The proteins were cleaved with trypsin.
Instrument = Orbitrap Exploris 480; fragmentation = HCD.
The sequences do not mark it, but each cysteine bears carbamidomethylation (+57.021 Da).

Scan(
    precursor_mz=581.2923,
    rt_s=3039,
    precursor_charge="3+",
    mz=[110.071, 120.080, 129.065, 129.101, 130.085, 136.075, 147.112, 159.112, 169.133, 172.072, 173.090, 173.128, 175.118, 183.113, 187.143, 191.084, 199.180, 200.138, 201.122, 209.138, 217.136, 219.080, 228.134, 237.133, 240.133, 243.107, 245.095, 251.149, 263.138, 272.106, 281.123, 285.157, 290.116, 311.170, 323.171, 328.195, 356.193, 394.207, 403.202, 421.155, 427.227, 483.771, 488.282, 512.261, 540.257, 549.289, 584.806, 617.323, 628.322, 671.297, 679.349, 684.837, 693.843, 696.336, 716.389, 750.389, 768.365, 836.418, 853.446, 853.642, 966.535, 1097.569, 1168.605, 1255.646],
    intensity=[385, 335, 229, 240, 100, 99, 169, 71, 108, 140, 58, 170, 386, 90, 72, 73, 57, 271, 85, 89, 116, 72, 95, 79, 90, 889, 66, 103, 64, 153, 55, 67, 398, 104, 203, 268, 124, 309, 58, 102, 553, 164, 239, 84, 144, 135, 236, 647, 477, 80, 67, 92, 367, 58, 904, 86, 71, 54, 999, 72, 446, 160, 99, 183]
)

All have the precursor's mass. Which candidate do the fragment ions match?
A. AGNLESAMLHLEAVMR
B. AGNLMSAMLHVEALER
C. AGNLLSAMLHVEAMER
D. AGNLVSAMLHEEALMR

B, AGNLMSAMLHVEALER. Per candidate, the matched b and y ions number 6 for A, 19 for B, 6 for C and 6 for D.

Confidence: almost certain
Marked peaks: 110.07: Imm-H, 129.07: b(2), 172.07: internal GN, 175.12: y(1), 191.08: internal MS-CO, 200.14: internal NL-CO, 209.14: internal HV-CO, 219.08: internal MS, 228.13: internal NL, 237.13: internal HV, 243.11: b(3), 251.15: internal LH, 272.11: internal MSA-H2O, 290.12: internal MSA, 328.20: a(4), 356.19: b(4), 421.16: internal MSAM, 427.23: y(7)++, 483.77: y(8)++, 488.28: y(4), 549.29: y(9)++, 584.81: y(10)++, 617.32: y(5), 628.32: y(11)++, 684.84: y(12)-H2O++, 693.84: y(12)++, 716.39: y(6), 750.39: y(13)++, 836.42: y(7)-NH3, 853.45: y(7), 966.54: y(8), 1097.57: y(9), 1168.61: y(10), 1255.65: y(11)